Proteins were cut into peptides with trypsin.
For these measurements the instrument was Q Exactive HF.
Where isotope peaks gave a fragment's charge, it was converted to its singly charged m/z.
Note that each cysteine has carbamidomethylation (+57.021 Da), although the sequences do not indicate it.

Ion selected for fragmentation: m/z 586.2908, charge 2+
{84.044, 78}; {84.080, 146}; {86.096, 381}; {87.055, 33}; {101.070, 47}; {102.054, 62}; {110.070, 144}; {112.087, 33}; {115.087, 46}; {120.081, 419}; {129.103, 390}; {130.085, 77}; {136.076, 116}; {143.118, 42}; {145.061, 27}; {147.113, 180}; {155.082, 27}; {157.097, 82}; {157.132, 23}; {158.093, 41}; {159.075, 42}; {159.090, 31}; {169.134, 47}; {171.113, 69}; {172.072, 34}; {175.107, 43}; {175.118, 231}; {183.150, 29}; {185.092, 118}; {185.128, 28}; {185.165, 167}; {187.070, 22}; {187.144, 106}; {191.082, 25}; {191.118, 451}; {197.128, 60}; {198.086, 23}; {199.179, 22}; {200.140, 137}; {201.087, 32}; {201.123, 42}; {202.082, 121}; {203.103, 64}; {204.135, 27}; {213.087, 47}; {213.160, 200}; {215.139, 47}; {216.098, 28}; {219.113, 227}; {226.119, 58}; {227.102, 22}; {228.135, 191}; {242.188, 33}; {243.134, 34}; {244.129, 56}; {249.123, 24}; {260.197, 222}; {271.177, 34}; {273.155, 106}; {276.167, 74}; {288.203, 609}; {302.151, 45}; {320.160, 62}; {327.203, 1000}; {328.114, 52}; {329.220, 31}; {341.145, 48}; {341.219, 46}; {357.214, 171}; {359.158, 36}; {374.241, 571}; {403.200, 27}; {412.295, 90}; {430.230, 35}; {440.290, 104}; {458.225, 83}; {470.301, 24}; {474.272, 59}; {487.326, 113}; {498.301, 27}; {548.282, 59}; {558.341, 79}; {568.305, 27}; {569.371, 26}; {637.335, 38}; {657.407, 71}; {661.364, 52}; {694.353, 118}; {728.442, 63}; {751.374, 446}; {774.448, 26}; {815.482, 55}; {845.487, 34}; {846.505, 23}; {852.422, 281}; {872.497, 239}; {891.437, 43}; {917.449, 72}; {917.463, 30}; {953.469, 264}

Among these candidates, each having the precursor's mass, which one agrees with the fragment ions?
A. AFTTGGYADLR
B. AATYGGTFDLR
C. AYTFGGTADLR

Answer: A (AFTTGGYADLR). Tally of matched b and y ions: 10 for A, 3 for B and 3 for C.

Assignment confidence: 99%
Peak assignments: 175.12 = y(1) | 288.20 = y(2) | 474.27 = y(4) | 637.34 = y(5) | 694.35 = y(6) | 751.37 = y(7) | 852.42 = y(8) | 953.47 = y(9) | 219.11 = b(2) | 320.16 = b(3) | 158.09 = y(1)-NH3 | 271.18 = y(2)-NH3 | 302.15 = b(3)-H2O | 403.20 = b(4)-H2O | 191.12 = a(2) | 198.09 = int(TGG-H2O) | 216.10 = int(TGG) | 86.10 = imm. L/I | 112.09 = imm. R-NH3 | 120.08 = imm. F | 136.08 = imm. Y